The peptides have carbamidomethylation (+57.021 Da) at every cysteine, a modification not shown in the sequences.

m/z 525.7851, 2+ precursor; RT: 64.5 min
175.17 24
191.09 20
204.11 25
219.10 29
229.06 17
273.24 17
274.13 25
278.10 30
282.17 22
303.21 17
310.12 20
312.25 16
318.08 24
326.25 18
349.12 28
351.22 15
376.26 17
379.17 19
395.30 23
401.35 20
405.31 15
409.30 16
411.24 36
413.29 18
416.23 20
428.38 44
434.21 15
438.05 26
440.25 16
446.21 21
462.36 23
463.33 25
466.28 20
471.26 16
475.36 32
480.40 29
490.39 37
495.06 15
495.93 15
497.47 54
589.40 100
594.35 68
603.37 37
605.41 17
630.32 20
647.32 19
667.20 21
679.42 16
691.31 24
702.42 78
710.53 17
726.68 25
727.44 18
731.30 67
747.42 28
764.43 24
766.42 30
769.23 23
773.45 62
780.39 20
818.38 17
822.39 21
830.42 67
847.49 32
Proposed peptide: GGYALNATVGK (very high, 99%)
Mods: none; Calculated mass: 1049.5506 Da; Matched intensity: 36%; Backbone bonds with an ion: 8 of 10; Stretches of unproven order: G2-Y3, G10-K11
Fragment assignments: y6 (589.40), y7 (702.42), b8-NH3 (731.30), b9-NH3 (830.42), y8 (773.45), y10 2+ (497.47), b9 (847.49), y5 (475.36), b3 (278.10), b4 (349.12), y2 (204.11), b7-NH3 (630.32), b7 (647.32), y3 (303.21)

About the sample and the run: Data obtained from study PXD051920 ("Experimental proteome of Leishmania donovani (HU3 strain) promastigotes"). The analysed material came from Leishmania donovani. The sample: strain: HU3; material: promastigote cells; time: mid-logarithmic growth phase; medium: RPMI with 10% fetal bovine serum and hemin. The sample was digested using trypsin. The peptides were measured on LTQ Orbitrap Velos. The fragment scans are low resolution (about ±0.5 m/z).